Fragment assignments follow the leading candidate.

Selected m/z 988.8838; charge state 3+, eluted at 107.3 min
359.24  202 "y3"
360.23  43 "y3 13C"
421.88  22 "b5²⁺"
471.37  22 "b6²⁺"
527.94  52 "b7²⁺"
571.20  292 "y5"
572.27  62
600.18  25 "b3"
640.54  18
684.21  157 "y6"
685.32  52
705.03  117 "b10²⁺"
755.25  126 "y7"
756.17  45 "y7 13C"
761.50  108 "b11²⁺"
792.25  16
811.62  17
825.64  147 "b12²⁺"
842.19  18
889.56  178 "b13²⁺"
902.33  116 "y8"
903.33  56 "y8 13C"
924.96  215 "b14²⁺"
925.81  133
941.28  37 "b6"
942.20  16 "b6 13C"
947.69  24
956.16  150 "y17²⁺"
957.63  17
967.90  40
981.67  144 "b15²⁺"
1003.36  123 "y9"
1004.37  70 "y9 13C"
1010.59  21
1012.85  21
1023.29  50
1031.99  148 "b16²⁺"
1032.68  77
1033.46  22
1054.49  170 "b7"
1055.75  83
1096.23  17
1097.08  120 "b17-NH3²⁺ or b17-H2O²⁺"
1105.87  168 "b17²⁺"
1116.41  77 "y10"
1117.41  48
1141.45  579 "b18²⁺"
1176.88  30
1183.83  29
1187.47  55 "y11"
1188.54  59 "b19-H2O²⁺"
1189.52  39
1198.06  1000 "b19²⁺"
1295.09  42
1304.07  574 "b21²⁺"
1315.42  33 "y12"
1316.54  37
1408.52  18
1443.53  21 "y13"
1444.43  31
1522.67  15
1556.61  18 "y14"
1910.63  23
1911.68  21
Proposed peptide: [+229.1629]-RVDIEVLPQELQQALTFALPDPSR
Certainty: 99%
Elemental formula: C130[13C]4H219N34[15N]O40
Monoisotopic mass: 2963.6283 Da
Protein: MAP kinase-activating death domain protein (Madd, Q80U28)
Neutral mass: 2963.630 Da

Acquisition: Taxon: Mus musculus. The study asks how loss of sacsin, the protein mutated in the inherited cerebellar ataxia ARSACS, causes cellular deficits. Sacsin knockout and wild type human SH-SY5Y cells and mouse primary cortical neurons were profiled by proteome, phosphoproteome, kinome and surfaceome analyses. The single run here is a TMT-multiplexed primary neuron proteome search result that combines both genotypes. Protein digestion was performed with trypsin. MS/MS fragmentation: CID. Fragment m/z values are accurate only to about 0.5.